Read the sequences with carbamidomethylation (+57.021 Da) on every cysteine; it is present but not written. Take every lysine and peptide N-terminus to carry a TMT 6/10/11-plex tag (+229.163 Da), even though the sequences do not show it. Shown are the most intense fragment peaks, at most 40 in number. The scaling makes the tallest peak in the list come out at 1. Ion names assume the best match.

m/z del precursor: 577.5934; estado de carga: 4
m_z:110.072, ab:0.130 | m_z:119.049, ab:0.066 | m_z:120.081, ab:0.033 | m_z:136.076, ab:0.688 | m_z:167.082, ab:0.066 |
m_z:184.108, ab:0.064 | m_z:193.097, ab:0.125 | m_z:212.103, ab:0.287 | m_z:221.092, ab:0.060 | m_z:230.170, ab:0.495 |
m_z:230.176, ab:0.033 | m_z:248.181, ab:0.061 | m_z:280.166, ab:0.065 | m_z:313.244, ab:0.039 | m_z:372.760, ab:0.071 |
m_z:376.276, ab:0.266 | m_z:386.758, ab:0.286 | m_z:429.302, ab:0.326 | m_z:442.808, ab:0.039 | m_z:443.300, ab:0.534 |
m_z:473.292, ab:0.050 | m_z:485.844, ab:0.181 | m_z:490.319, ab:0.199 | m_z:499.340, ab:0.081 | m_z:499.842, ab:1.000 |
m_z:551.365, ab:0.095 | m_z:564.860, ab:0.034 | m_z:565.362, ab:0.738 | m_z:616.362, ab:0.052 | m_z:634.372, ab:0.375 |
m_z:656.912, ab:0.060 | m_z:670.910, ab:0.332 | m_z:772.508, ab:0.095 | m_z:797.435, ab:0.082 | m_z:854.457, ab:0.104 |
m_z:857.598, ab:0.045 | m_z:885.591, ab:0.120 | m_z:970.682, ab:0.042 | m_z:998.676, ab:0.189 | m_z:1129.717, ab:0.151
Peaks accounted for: 376.276 y1 +K | 490.319 y2 +N | 634.372 y4 +GS | 797.435 y5 +Y | 854.457 y6 +G | 772.508 b3 +KGQ | 386.758 b3^2 | 885.591 b4 +I | 443.300 b4^2 | 998.676 b5 +L | 499.842 b5^2 | 1129.717 b6 +M | 565.362 b6^2 | 670.910 b8^2 +PN | 473.292 y2-NH3 | 616.362 y4-H2O | 857.598 a4 | 970.682 a5 | 184.108 internal-PN-CO | 193.097 internal-GY-CO | 212.103 internal-PN | 221.092 internal-GY | 136.076 Imm-Y | 230.170 intact tag
Call: KGQILMPNIGYGSNK
Probability correct: 99%
Elemental formula: C95[13C]12H178N23[15N]3O27S
Precursor error: +2.4 ppm
Intensity explained: 82%
Bond coverage: 10 of 14
Taxon: Homo sapiens
Neutral mass: 2306.344 Da

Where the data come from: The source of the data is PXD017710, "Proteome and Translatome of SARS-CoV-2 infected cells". Material from Homo sapiens was analysed. Cleavage enzyme: trypsin. Acquired on Q Exactive HF with HCD.